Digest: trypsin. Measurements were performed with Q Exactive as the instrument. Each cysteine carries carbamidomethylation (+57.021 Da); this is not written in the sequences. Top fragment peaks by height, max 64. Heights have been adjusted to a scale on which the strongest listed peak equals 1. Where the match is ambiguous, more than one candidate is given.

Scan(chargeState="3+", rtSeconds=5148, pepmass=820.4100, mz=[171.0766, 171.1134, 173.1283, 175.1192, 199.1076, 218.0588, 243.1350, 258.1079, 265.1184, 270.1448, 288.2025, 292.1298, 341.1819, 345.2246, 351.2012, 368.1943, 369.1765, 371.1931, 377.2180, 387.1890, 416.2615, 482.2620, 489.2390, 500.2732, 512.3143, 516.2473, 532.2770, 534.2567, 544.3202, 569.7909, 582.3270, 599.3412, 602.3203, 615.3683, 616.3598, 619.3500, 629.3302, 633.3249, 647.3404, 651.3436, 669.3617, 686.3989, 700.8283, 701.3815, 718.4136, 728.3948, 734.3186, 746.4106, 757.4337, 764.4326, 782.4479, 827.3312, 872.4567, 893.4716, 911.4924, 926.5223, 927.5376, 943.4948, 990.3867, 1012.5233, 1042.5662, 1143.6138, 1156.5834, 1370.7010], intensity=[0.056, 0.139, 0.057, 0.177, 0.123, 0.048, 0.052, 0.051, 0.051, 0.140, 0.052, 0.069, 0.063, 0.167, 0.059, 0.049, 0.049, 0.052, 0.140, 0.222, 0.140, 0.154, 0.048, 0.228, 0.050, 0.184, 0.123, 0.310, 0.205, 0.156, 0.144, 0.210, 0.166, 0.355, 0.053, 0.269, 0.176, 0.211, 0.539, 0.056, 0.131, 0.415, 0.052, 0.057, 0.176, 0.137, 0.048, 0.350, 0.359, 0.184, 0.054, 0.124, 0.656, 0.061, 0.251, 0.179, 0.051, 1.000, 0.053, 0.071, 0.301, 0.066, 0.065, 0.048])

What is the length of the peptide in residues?
It contains 25 residues.

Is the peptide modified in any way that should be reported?
Negative.

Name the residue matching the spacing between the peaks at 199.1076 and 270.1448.
The gap equals 71.0372 and corresponds to alanine (A), which has a residue mass of 71.0371.

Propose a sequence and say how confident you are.
TPAAQLSIETCGSTVADAAAQAGLR (secure)

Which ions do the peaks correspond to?
y10: 943.4948
y9: 872.4567
y7: 686.3989
y8: 757.4337
y11: 1042.5662
b9: 911.4924
int. TVAD: 387.1890
y5: 544.3202
b8-H2O: 764.4326
y1: 175.1192
y3: 345.2246
b6: 582.3270
b3: 270.1448
y4: 416.2615
a2: 171.1134
b7: 669.3617
b2: 199.1076
b10: 1012.5233
y12: 1143.6138
b4: 341.1819
b9-H2O: 893.4716
b7-H2O: 651.3436
b8: 782.4479
int. IE: 243.1350
y2: 288.2025
int. ADA: 258.1079
int. PAAQ: 368.1943
int. CG: 218.0588

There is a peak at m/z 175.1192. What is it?
Ion: y1. m/z: 175.1192. Corresponds to the last residue (R), charge 1+.

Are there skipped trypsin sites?
Zero.

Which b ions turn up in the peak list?
b2, b3, b4, b6, b7, b8, b9 and b10.

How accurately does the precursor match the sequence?
Error -1.6 ppm vs. calculated m/z 820.4113.